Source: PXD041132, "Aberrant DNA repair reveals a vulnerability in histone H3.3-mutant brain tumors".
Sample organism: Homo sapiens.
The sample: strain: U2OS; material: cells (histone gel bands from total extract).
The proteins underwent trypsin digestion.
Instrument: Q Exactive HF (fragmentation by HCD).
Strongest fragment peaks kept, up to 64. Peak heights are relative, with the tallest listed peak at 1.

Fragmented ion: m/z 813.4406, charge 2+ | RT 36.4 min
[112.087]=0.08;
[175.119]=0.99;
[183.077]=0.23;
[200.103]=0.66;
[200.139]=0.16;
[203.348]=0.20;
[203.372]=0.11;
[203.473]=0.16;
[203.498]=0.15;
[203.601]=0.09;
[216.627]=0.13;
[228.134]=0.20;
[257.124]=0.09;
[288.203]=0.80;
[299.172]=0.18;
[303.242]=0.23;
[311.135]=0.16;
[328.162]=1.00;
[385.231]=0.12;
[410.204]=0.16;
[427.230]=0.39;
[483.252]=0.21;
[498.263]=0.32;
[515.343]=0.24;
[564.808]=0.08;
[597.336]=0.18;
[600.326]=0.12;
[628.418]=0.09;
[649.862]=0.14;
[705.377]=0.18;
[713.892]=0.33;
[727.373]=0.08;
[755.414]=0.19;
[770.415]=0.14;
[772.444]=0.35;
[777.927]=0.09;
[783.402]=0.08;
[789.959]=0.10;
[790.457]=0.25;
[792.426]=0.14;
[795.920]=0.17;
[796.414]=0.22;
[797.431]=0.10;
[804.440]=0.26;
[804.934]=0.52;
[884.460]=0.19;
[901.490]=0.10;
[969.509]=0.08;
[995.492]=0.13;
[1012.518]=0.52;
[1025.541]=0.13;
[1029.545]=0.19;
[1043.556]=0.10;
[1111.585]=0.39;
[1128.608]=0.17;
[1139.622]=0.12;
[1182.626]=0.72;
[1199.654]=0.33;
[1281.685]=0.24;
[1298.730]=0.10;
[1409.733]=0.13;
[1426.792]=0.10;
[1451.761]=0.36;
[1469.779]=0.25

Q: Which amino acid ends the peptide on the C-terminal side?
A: That is arginine (R).

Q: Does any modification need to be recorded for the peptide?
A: No, there is none to report.

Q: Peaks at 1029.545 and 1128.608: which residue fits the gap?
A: The difference is 99.063, which corresponds to valine (V), residue mass 99.068.

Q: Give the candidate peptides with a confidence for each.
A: AQQVAVQEQEIARR
Confidence: 99%
Alternative assignments: none close

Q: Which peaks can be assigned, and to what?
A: 112.087 imm R-NH3, 175.119 y1, 183.077 b2-NH3, 200.103 b2, 200.139 internal QV-CO, 228.134 internal QV, 257.124 internal QQ, 299.172 internal QVA, 311.135 b3-NH3, 328.162 b3, 385.231 y3-NH3, 410.204 b4-NH3, 427.230 b4, 498.263 b5, 515.343 y4, 564.808 y9++, 597.336 b6, 600.326 y10++, 649.862 y11++, 705.377 y12-NH3++, 713.892 y12++, 755.414 y6-NH3, 772.444 y6, 777.927 y13++, 804.440 p-H2O++, 804.934 p-NH3++, 884.460 y7-NH3, 901.490 y7, 1012.518 y8-NH3, 1029.545 y8, 1111.585 y9-NH3, 1128.608 y9, 1182.626 y10-NH3, 1199.654 y10, 1281.685 y11-NH3, 1298.730 y11, 1409.733 y12-NH3, 1426.792 y12, 1451.761 b13

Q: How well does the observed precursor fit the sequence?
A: Theoretical m/z 813.4395; mass error +1.3 ppm.

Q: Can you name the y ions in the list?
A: y1, y4, y6, y7, y8, y9, y10, y11, y12 and y13.

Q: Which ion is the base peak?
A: The ion observed at m/z 328.162 is b3. It represents the first 3 residues (AQQ), charge 1+.